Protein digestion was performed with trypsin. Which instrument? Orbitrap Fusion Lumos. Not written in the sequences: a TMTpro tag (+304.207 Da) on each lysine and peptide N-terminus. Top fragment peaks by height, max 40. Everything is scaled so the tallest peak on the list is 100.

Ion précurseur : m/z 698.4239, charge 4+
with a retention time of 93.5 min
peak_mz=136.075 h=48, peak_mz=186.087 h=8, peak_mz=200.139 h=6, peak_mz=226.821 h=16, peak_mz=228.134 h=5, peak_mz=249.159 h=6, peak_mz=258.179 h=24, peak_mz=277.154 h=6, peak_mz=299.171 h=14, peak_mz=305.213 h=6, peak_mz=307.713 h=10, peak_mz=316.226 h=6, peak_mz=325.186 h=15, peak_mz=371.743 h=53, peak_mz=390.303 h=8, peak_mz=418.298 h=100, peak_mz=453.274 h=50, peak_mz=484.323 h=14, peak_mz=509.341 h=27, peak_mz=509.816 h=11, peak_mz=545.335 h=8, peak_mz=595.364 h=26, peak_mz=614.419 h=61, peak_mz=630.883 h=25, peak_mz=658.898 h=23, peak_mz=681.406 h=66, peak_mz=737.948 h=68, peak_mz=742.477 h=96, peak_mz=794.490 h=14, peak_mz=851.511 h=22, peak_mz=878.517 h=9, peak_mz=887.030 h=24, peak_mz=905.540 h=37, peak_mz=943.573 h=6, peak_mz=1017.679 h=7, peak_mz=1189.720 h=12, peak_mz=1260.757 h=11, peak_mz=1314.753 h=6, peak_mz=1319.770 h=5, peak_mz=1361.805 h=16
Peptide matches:
1. IPVQYLANLLTAGDTKPVLR (secure)
Mods: only the fixed ones | Chemical formula: C116[13C]14H218N28[15N]4O34 | Theoretical neutral mass: 2789.6664 Da | Precursor mass error: +0.0 ppm | Bond coverage: 13 of 19 | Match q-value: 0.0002
Ion assignments:
m/z 418.30: b1
m/z 742.48: b4
m/z 737.95: y11^2
m/z 681.41: y10^2
m/z 614.42: b3
m/z 136.08: Imm-Y
m/z 905.54: b5
m/z 509.34: y6^2
m/z 595.36: y8^2
m/z 630.88: y9^2
m/z 887.03: y14^2
m/z 851.51: y13^2
m/z 1361.81: y10
m/z 325.19: internal PVQ
m/z 794.49: y12^2
m/z 484.32: y4
m/z 299.17: internal LAN
m/z 1189.72: y8
m/z 1260.76: y9
m/z 878.52: y14-NH3^2
m/z 390.30: a1
m/z 186.09: internal AN
m/z 1017.68: y6
m/z 943.57: y15^2
m/z 200.14: internal VQ-CO
m/z 277.15: internal YL
m/z 249.16: internal YL-CO
m/z 305.21: whole tag
m/z 228.13: internal VQ